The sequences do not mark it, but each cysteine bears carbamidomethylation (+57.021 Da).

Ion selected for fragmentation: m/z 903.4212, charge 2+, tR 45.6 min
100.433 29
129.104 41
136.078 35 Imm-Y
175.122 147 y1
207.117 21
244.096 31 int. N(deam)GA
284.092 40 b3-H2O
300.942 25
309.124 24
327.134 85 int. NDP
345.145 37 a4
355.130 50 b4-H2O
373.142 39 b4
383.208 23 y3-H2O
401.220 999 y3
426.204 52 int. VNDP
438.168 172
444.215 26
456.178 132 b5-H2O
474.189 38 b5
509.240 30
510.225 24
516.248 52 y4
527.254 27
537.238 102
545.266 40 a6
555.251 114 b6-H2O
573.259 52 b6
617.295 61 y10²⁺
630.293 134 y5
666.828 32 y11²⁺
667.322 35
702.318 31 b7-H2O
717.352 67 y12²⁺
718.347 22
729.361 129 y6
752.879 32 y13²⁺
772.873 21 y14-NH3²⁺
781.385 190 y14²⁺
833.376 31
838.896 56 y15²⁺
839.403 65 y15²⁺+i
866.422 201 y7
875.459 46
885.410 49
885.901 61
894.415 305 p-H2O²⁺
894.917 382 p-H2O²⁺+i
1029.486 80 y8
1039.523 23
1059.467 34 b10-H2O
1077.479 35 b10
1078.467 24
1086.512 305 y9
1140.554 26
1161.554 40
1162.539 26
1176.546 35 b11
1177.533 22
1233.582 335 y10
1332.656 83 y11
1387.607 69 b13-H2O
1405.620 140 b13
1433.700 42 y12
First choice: EN(deam)GATVFGYHVNDPER (very high)
PTMs: deamidation on N2
Formula: C78H112N22O28
Monoisotopic mass: 1804.8016 Da
Precursor mass error: +14.5 ppm
Matched intensity: 84%
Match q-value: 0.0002
Taxon: Carnobacterium divergens
Neutral mass: 1804.828 Da
Order not shown by the fragments: P14-E15

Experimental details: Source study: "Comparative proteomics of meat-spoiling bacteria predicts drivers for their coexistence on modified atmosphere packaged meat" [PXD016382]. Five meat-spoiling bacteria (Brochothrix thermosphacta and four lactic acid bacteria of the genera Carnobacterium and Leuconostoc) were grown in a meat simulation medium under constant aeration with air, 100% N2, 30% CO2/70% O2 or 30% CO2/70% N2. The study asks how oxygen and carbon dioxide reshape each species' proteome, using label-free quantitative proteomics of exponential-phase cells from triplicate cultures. The sample: material: bacterial cells; medium: meat simulation medium; time: exponential growth phase. Digestion was done with trypsin. Instrument = Q Exactive HF-X; fragmentation = HCD.